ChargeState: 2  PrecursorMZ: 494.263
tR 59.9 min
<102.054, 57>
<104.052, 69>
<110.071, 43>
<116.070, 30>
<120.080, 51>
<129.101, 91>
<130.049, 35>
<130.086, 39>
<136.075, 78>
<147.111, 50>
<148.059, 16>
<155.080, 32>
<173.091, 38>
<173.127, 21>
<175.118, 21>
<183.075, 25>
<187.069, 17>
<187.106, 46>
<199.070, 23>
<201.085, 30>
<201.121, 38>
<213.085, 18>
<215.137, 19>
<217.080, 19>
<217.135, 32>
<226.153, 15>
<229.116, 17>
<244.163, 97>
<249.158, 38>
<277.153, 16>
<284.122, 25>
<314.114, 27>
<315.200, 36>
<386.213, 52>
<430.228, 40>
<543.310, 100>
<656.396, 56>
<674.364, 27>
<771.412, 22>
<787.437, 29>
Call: EAMLLN[Deamidated]APK
Estimated probability: 99%
PTMs: deamidation on N6
Chemical formula: C43H74N10O14S
Monoisotopic mass: 986.5107 Da
Share of listed intensity explained: 58%
Cleavages seen: 7 of 8
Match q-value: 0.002
Source protein: Aspartyl/glutamyl-tRNA(Asn/Gln) amidotransferase subunit C (gatC, A0ABX6J8X1)
Precursor neutral mass: 986.511 Da
Peak annotations: 102.054 a1; 104.052 Imm-M; 129.101 y1-18; 130.086 y1-17; 147.111 y1; 173.091 a2; 183.075 b2-18; 187.069 int(N[Deamidated]A); 201.085 b2; 201.121 int(LN[Deamidated]-28); 226.153 y2-18; 229.116 int(LN[Deamidated]); 244.163 y2; 284.122 int(N[Deamidated]AP); 314.114 b3-18; 315.200 y3; 430.228 y4; 543.310 y5; 656.396 y6; 787.437 y7

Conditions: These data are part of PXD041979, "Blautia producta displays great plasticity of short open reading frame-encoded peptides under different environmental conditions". The sample material stems from Blautia producta ATCC 27340 = DSM 2950. These conditions combined YCFA or BHI medium, different pH values and supplements (yeast extract, short-chain fatty acids or LPS). Full proteomes and low-molecular-weight fractions (after acidic or basic depletion of large proteins) were analysed by bottom-up proteomics, and two conditions were also analysed by top-down proteomics. Experimental condition: strain: DSM 2950; genome: CP039126; material: cells; time: exponential phase; medium: YCFA; extract: low-molecular-weight fraction, basic depletion (ACN/TEAB). Proteins were digested with trypsin. The method of fragmentation was HCD.